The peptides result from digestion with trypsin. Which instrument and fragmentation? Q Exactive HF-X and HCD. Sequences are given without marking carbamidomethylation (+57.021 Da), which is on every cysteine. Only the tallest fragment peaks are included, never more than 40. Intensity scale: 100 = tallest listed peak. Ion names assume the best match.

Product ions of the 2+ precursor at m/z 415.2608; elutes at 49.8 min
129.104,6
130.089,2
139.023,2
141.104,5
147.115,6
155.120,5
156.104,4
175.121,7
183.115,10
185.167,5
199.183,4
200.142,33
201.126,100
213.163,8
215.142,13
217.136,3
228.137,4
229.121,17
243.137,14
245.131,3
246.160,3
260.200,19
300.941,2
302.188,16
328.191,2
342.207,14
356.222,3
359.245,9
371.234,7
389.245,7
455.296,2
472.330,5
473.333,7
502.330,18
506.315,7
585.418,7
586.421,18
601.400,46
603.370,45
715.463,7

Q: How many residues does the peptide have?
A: A total of 7 residues.

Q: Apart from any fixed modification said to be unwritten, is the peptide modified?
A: Negative.

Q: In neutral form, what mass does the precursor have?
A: Mass (neutral) 828.507 Da, computed as (m/z − 1.00728) × 2.

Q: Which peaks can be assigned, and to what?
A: 129.104 is y1-H2O | 130.089 is y1-NH3 | 147.115 is y1 | 185.167 is int. IV-CO | 201.126 is a2 | 213.163 is int. IV | 229.121 is b2 | 260.200 is y2 | 328.191 is b3 | 342.207 is int. VLE | 371.234 is y3-H2O | 389.245 is y3 | 455.296 is int. IVLE | 502.330 is y4 | 601.400 is y5

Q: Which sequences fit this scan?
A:
* DIVLELK (confidence 99%)
Likely co-fragmented peptide: LEILLAR, charge 2, m/z 414.28; its peaks: 175.121 is y1 | 243.137 is b2 | 246.160 is y2 | 356.222 is b3 | 359.245 is y3 | 472.330 is y4 | 585.418 is y5